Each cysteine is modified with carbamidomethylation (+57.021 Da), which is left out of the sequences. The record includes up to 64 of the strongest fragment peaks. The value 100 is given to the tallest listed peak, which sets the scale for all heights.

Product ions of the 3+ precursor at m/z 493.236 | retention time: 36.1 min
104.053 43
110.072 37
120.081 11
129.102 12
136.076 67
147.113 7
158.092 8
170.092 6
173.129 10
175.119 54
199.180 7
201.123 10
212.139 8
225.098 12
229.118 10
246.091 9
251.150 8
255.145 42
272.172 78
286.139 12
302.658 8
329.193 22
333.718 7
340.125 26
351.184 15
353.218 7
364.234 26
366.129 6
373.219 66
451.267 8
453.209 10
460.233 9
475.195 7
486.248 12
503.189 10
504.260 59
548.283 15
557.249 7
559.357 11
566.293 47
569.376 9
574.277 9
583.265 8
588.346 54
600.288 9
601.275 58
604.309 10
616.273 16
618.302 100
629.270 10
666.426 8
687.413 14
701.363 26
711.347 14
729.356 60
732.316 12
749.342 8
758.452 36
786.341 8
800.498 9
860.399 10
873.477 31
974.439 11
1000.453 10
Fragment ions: 175.119 = y1+ | 272.172 = y2+ | 373.219 = y3+ | 504.260 = y4+ | 618.302 = y5+ | 749.342 = y6+ | 364.234 = b3+ | 451.267 = b4+ | 566.293 = b5+ | 729.356 = b6+ | 860.399 = b7+ | 974.439 = b8+ | 158.092 = y1-NH3+ | 255.145 = y2-NH3+ | 486.248 = y4-H2O+ | 600.288 = y5-H2O+ | 601.275 = y5-NH3+ | 732.316 = y6-NH3+ | 548.283 = b5-H2O+ | 711.347 = b6-H2O+ | 199.180 = a2+ | 701.363 = a6+ | 225.098 = HS internal | 246.091 = MN internal | 251.150 = LH internal | 340.125 = HSD internal | 366.129 = SDY internal | 453.209 = LHSD internal | 503.189 = HSDY internal | 104.053 = Imm-M | 110.072 = Imm-H | 136.076 = Imm-Y
Putative IDs:
- LLHSDYMNMTPR (0.99)
Explained intensity: 70% | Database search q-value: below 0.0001 | Protein: T-cell-specific surface glycoprotein CD28 (CD28, P10747) | Protein positions: 186-197 | Taxon: Homo sapiens | Precursor neutral mass: 1476.686 Da | Order not shown by the fragments: L1-H3

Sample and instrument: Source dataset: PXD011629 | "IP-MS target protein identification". Conditions of this sample: material: SDS-PAGE gel band of immunoprecipitate; treatment: immunoprecipitation with monoclonal antibody; extract: antibody pull-down, in-gel digest. Proteolysis: trypsin. Peptides were fragmented with HCD.